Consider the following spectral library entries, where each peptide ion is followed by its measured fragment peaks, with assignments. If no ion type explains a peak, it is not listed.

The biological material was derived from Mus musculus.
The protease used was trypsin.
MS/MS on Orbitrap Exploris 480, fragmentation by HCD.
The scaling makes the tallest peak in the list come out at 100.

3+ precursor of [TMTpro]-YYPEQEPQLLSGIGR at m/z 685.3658
101.071	18	imm Q
102.055	7	imm E
136.076	13	imm Y
158.092	4	y(1)-NH3
175.119	10	y(1)
198.124	8	int(PQ-CO)
199.108	7	int(PE-CO)
209.092	3	int(PE-H2O)
215.114	5	y(2)-NH3
226.119	38	int(PQ)
227.103	15	int(PE)
232.140	8	y(2)
240.098	5	int(EQ-H2O)
258.108	8	int(EQ)
305.214	13	intact tag
337.151	10	int(PEQ-H2O)
339.203	13	int(PQL)
355.161	12	int(PEQ)
402.246	10	y(4)
440.283	14	a(1)
462.269	4	y(9)-NH3(2+)
468.278	62	b(1)
470.783	6	y(9)(2+)
484.203	3	int(PEQE)
489.278	30	y(5)
602.362	29	y(6)
603.343	15	a(2)
631.341	100	b(2)
715.446	36	y(7)
826.478	9	y(8)-NH3
829.442	8	a(4)
843.505	16	y(8)
857.437	29	b(4)
922.547	3	y(9)-H2O
923.533	3	y(9)-NH3
940.557	81	y(9)
985.495	9	b(5)
1051.590	3	y(10)-H2O
1069.601	8	y(10)
1086.543	3	a(6)
1114.538	12	b(6)
1197.659	3	y(11)
Confidence: high, 99%